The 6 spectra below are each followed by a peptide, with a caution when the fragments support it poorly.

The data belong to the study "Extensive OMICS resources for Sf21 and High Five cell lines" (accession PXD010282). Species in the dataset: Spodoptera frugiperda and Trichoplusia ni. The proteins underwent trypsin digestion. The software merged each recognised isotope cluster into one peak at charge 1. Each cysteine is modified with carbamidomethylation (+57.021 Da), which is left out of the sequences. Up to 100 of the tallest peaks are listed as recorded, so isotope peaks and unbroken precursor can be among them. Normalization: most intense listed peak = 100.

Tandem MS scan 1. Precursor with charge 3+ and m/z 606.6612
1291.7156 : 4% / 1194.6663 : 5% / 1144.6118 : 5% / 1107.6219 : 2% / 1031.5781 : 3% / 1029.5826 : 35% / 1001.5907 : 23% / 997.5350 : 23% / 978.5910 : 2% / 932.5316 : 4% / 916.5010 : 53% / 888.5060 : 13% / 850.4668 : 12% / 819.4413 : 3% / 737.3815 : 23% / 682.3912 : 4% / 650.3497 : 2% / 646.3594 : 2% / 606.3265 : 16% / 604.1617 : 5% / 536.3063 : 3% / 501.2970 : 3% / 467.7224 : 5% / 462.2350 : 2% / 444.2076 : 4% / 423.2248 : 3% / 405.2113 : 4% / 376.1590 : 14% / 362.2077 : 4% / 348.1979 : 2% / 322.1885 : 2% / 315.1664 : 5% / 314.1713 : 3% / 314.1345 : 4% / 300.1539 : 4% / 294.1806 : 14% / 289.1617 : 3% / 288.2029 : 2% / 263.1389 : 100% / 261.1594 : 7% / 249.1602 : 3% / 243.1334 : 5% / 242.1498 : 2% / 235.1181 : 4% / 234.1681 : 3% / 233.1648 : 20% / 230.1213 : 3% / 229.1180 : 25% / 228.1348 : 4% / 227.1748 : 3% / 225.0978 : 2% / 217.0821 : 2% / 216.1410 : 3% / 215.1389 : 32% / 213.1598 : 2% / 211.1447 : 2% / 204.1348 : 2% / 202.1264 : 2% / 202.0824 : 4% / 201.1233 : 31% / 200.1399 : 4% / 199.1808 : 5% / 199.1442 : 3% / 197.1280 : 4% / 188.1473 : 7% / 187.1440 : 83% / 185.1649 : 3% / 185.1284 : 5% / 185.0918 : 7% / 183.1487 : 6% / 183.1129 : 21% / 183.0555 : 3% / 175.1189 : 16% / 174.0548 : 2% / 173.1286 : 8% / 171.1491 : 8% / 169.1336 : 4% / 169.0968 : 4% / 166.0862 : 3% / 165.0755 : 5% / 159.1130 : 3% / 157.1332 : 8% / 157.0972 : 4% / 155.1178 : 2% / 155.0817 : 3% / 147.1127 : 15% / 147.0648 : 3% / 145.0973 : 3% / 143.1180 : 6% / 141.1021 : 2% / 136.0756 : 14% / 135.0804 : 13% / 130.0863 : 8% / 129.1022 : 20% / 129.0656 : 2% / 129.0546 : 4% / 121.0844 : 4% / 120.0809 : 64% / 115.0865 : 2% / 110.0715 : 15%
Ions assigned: -
Ranked matches: no reliable match

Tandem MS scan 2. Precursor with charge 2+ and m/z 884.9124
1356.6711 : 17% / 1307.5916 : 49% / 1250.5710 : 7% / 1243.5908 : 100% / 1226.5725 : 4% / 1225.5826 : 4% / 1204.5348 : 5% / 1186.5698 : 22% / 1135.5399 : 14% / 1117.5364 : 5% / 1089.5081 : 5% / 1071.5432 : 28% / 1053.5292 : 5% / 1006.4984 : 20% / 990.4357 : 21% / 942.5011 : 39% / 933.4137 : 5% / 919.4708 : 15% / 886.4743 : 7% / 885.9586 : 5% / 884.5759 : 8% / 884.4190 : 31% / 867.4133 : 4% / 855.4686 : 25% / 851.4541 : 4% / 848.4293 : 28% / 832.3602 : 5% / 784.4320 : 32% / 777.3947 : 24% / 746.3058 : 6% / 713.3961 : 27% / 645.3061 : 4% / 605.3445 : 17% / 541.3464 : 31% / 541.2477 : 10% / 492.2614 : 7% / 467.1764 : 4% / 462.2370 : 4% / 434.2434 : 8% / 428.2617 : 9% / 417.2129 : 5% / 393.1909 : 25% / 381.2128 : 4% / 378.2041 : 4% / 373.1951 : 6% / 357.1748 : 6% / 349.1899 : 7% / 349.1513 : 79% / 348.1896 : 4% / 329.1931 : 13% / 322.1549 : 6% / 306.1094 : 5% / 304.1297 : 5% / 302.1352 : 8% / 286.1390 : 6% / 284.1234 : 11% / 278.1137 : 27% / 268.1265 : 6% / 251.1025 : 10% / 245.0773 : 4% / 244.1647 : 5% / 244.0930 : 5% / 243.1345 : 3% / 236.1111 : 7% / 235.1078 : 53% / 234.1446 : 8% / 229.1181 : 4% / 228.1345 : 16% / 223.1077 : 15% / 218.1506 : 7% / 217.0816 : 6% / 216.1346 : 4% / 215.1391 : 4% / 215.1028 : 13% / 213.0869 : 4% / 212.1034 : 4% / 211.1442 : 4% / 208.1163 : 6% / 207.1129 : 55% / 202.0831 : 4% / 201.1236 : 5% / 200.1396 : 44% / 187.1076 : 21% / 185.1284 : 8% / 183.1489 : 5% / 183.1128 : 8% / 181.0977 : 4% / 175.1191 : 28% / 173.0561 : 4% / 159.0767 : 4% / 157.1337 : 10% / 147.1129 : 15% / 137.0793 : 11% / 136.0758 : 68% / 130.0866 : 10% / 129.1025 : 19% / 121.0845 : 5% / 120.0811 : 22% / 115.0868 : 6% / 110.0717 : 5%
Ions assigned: -
Ranked matches: no reliable match

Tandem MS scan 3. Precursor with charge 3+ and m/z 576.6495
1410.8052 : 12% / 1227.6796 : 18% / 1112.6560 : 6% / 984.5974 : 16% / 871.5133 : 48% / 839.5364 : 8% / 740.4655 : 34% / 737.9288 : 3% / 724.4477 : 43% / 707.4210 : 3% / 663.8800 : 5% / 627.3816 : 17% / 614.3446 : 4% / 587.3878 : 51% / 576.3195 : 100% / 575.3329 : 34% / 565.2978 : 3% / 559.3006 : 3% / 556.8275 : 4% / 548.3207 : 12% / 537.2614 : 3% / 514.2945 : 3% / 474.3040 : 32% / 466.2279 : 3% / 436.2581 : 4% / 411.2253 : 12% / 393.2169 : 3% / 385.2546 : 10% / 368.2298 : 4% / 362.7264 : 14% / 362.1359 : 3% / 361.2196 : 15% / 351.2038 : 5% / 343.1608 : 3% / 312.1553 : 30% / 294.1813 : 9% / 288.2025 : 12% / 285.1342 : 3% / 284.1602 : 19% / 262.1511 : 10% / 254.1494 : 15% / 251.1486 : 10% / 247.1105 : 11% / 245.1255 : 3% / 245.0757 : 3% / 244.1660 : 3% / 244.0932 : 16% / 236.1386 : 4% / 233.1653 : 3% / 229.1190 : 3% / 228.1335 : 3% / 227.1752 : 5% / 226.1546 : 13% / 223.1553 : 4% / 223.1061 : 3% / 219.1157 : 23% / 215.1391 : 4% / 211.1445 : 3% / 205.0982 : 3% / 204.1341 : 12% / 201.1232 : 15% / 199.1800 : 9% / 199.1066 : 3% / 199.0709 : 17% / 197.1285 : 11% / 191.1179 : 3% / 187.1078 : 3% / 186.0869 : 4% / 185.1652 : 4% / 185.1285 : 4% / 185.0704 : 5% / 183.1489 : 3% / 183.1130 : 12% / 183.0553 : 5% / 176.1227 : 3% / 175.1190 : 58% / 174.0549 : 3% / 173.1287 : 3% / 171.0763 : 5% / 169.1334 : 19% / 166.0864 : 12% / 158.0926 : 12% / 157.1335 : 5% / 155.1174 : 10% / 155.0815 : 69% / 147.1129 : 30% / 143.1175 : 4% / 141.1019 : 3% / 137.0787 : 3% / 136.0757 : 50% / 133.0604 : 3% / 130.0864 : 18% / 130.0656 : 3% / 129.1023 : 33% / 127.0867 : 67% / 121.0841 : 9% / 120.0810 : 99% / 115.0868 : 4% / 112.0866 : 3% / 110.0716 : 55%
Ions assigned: 175.1190 is y1, 262.1511 is y2, 361.2196 is y3, 474.3040 is y4, 587.3878 is y5, 724.4477 is y6, 362.7264 is y6^2+, 871.5133 is y7, 436.2581 is y7^2+, 984.5974 is y8, 1112.6560 is y9, 556.8275 is y9^2+, 1227.6796 is y10, 614.3446 is y10^2+, 663.8800 is y11^2+, 155.0815 is b2, 254.1494 is b3, 158.0926 is y1-17, 245.1255 is y2-17, 707.4210 is y6-17, 548.3207 is y9-17^2+, 236.1386 is b3-18, 127.0867 is a2, 226.1546 is a3, 169.1334 is int. PV-28, 187.1078 is int. VS, 197.1285 is int. PV, 199.1800 is int. LI-28, 219.1157 is int. VM[Oxidation]-28, 223.1553 is int. HL-28, 227.1752 is int. LI, 244.0932 is int. DQ, 247.1105 is int. VM[Oxidation], 251.1486 is int. HL, 285.1342 is int. FH, 343.1608 is int. VDQ, 362.1359 is int. M[Oxidation]VD, 110.0716 is Imm-H, 112.0866 is Imm-R-17, 120.0810 is Imm-F, 121.0841 is Imm-F isotope, 176.1227 is y1 isotope
Ranked matches:
- GPVM[Oxidation]VDQLFHLIVSR as its M+1 isotope	0.90
Intensity explained: 56%

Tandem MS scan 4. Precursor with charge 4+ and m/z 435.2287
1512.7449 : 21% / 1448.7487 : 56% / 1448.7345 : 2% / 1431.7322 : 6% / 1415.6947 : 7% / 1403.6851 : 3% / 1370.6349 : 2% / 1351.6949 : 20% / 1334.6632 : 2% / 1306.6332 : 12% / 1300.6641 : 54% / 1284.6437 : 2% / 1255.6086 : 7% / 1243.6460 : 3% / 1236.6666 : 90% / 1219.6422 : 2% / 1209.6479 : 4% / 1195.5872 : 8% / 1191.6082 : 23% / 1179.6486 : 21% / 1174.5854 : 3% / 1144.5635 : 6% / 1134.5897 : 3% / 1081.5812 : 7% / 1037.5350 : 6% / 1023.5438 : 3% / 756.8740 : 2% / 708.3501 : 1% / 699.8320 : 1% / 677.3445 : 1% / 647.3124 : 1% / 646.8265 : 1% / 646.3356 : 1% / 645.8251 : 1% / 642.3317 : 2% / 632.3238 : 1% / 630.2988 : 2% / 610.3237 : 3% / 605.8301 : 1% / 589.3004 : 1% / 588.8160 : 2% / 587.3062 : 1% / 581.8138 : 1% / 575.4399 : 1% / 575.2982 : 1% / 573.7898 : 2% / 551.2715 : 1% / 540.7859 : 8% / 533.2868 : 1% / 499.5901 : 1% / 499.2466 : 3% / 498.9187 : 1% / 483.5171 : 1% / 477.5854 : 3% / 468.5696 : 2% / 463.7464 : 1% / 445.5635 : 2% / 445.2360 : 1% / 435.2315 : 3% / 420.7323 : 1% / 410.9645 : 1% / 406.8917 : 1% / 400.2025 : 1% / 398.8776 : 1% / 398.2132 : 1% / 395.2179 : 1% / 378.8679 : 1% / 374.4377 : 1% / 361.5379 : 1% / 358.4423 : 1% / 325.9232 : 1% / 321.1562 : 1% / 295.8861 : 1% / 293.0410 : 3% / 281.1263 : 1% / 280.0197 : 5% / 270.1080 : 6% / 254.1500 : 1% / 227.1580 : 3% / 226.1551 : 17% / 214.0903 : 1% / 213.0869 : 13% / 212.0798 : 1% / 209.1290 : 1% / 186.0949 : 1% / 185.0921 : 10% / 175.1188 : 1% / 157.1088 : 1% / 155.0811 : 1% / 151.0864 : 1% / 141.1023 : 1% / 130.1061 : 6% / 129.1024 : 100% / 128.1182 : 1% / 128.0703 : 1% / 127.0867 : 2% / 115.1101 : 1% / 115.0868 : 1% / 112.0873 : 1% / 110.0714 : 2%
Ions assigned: -
Ranked matches: not identified

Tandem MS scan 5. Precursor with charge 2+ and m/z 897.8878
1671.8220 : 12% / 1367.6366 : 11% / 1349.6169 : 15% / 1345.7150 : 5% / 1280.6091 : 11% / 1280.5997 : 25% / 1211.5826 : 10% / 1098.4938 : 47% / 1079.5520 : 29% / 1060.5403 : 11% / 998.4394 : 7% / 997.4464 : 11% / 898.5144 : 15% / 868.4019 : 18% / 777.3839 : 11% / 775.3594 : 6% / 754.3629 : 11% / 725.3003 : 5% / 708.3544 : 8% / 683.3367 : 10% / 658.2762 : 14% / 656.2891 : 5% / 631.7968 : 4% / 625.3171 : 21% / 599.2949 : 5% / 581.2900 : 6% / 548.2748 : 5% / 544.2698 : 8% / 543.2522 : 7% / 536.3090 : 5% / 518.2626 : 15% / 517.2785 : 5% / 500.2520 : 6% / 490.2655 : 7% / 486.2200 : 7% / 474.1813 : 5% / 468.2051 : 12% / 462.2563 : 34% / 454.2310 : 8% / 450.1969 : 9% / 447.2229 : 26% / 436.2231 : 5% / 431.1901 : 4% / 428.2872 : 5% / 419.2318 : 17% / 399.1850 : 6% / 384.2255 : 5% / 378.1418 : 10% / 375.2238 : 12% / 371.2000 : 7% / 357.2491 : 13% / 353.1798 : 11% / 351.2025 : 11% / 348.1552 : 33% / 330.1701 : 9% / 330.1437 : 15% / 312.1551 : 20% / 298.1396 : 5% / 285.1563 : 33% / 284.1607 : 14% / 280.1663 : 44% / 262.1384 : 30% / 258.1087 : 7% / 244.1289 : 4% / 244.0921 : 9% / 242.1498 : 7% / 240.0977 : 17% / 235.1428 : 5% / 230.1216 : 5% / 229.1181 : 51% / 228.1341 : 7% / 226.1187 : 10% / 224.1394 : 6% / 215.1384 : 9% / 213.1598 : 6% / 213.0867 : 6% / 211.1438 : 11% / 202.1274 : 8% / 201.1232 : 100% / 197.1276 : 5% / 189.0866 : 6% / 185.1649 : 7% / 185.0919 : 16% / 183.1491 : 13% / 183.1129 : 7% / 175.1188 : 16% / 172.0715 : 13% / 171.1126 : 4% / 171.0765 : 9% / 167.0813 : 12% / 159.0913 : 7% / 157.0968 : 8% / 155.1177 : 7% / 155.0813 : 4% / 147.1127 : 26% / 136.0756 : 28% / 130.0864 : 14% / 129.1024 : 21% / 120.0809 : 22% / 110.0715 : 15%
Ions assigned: -
Ranked matches: unidentified

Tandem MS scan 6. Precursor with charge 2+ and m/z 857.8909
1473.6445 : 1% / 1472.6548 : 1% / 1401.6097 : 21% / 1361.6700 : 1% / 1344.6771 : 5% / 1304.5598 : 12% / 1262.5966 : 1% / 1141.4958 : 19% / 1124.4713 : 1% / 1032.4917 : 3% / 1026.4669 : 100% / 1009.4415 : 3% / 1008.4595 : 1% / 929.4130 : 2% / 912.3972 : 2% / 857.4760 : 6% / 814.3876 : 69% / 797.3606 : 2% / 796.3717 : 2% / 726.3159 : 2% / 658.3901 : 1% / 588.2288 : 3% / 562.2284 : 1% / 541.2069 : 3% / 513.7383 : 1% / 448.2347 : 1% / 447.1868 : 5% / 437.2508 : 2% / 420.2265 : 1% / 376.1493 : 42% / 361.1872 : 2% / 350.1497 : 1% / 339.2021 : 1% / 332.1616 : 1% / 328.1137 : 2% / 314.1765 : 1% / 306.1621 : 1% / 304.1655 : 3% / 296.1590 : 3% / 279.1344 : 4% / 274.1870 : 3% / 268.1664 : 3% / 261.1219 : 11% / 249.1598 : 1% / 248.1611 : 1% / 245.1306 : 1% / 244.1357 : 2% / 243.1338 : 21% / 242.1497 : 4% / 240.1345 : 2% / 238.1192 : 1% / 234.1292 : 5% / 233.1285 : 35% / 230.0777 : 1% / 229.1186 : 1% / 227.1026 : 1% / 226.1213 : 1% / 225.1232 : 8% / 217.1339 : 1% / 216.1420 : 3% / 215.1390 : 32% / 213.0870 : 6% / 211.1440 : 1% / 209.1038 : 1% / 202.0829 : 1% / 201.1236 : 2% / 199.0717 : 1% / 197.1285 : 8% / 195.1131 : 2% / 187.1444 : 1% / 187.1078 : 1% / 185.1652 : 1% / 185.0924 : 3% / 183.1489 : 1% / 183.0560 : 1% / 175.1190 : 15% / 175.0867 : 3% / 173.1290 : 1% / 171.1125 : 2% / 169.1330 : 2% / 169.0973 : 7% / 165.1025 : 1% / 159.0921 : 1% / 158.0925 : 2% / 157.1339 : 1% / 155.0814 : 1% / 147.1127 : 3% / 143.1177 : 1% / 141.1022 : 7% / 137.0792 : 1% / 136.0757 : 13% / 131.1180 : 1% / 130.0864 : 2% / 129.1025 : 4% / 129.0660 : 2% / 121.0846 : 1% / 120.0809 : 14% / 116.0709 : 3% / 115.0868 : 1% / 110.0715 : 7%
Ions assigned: -
Ranked matches: unknown